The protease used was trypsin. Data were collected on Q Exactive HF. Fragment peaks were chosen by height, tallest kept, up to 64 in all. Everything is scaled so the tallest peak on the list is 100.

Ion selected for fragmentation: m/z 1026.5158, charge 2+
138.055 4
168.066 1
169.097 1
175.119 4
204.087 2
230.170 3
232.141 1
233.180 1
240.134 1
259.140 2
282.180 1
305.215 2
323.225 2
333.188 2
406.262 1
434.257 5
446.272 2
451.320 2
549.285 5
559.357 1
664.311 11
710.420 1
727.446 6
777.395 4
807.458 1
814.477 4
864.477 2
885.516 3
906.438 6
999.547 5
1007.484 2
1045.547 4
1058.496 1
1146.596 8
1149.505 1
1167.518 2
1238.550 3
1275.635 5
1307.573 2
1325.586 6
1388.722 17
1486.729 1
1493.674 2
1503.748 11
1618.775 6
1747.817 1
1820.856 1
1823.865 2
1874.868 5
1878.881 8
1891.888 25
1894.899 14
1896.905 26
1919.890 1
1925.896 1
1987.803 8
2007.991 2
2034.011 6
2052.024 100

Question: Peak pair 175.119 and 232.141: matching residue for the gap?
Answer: A gap of 57.022 fits glycine (G), residue mass 57.021.

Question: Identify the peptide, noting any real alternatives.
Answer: {"[+304.2071]-EDDLETC[+57.0215]ASPALLTGR": "very high, 99%"}

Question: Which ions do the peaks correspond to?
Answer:
y1	175.119
y2	232.141
y3	333.188
y4	446.272
y5	559.357
y7	727.446
y8	814.477
y9	885.516
y10	1045.547
y11	1146.596
y12	1275.635
y13	1388.722
y14	1503.748
y15	1618.775
b1	434.257
b2	549.285
b3	664.311
b4	777.395
b5	906.438
b6	1007.484
b7	1167.518
b8	1238.550
b9	1325.586
b11	1493.674
y7-NH3	710.420
y14-NH3	1486.729
b7-H2O	1149.505
b9-H2O	1307.573
a1	406.262
prec	2052.024
internal PAL	282.180
intact tag	305.215

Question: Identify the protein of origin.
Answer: Leucine-rich repeat and fibronectin type-III domain-containing protein 5 (Lrfn5, D4A1J9), residues 257 to 272.

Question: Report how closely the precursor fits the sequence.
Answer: The error is +0.2 ppm relative to the theoretical m/z of 1026.5156.

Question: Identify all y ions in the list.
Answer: y1, y2, y3, y4, y5, y7, y8, y9, y10, y11, y12, y13, y14 and y15.

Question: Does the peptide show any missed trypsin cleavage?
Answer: Missed sites: 0.